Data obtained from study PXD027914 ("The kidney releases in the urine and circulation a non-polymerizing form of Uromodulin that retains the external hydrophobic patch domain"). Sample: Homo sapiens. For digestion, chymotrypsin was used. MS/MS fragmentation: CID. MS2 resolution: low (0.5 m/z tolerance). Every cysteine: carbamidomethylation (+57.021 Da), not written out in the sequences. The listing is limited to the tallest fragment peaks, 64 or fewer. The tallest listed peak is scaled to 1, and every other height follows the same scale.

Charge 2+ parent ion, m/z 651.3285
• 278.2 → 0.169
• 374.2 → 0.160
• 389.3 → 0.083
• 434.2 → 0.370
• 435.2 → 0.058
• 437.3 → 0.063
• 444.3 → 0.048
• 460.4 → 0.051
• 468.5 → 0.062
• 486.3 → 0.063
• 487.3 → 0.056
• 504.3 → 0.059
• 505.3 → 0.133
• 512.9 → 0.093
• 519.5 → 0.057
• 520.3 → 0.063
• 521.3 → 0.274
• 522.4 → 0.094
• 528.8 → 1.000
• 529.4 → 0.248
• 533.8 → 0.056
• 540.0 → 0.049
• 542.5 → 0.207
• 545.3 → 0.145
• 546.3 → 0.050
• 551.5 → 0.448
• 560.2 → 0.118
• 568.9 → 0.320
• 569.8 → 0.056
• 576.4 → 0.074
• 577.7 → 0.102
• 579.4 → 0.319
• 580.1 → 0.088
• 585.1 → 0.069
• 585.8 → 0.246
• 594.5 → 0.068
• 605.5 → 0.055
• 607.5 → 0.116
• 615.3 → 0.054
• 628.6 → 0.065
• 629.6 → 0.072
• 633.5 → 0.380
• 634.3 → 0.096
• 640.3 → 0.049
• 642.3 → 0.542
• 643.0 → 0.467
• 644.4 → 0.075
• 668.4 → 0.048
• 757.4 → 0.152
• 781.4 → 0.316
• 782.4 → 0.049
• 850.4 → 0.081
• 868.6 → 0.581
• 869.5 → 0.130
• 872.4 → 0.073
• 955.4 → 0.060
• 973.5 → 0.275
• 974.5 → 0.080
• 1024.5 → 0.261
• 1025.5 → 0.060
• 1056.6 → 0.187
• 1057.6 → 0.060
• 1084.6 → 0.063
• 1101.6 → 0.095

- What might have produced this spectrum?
  1) SIKTDVHSPGNF, confident, 99%

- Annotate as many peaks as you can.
  434.2: y4, 435.2: y4 isotope, 504.3: y5-NH3, 521.3: y5, 522.4: y5 isotope, 542.5: y10-H2O^2+, 545.3: b5, 546.3: b5 isotope, 551.5: y10^2+, 568.9: b11^2+, 640.3: y6-H2O, 642.3: precursor-H2O^2+, 644.4: b6, 757.4: y7, 781.4: b7, 782.4: b7 isotope, 850.4: b8-H2O, 868.6: b8, 869.5: b8 isotope, 872.4: y8, 955.4: y9-H2O, 973.5: y9, 974.5: y9 isotope, 1084.6: y10-NH3, 1101.6: y10

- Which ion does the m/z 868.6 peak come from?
  The peak at m/z 868.6 comes from b8, that is, the first 8 residues (SIKTDVHS), charge 1+.

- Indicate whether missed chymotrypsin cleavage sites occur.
  Zero missed sites.

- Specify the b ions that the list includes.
  b5, b6, b7, b8 and b11.

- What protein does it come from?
  Neprilysin (MME, P08473), residues 706 to 717.